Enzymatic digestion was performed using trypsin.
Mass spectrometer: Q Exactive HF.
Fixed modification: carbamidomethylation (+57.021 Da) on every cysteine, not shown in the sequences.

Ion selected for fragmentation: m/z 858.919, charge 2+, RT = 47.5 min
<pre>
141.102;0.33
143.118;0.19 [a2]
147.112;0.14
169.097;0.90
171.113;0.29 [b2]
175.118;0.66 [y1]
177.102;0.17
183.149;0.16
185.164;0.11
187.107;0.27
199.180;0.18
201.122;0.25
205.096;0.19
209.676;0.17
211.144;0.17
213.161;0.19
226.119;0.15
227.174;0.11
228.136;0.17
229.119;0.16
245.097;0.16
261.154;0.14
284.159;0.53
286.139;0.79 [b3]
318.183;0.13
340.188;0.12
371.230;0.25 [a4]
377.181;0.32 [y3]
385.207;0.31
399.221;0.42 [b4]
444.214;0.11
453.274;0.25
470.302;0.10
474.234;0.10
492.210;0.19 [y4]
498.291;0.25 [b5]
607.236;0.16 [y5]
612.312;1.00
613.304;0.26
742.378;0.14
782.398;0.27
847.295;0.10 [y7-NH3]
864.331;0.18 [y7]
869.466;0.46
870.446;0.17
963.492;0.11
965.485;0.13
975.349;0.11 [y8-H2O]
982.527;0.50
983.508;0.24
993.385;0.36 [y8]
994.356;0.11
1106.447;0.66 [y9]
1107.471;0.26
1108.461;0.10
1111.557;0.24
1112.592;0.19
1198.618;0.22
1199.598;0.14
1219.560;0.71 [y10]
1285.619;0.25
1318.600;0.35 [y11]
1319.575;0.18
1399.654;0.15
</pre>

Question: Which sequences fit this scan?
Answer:
1) GLDIVIIEQEDDSDR 99%

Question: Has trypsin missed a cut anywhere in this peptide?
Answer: No site was missed.